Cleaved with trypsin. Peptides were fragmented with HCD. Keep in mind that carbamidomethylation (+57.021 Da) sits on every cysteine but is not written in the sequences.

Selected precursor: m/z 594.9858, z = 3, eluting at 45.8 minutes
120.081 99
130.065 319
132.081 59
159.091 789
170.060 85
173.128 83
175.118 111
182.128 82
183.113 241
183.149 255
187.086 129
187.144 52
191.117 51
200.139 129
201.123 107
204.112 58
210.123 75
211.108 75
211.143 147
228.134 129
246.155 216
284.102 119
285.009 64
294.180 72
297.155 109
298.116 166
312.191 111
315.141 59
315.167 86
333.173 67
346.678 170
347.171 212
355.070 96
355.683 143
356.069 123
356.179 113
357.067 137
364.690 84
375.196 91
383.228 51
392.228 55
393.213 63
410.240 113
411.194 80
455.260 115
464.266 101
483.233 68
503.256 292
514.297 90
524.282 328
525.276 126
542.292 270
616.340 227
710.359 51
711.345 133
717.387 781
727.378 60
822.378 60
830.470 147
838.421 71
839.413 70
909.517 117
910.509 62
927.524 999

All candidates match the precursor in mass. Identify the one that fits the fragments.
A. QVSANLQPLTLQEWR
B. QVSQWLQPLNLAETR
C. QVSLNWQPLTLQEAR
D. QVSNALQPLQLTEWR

(C)

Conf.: 0.99
Ions assigned:
* 159.091 = Imm-W
* 173.128 = SL-CO internal
* 175.118 = y1
* 183.113 = SL-H2O internal
* 183.149 = PL-CO internal
* 200.139 = a2
* 201.123 = SL internal
* 210.123 = b2-H2O
* 211.108 = b2-NH3
* 211.143 = PL internal
* 228.134 = b2
* 246.155 = y2
* 294.180 = PLT-H2O internal
* 297.155 = b3-H2O
* 312.191 = PLT internal
* 315.167 = b3
* 375.196 = y3
* 410.240 = b4-H2O
* 455.260 = y8-H2O++
* 464.266 = y8++
* 503.256 = y4
* 514.297 = a5
* 524.282 = b5-H2O
* 542.292 = b5
* 616.340 = y5
* 710.359 = b6-H2O
* 711.345 = b6-NH3
* 717.387 = y6
* 830.470 = y7
* 838.421 = b7-H2O
* 909.517 = y8-H2O
* 927.524 = y8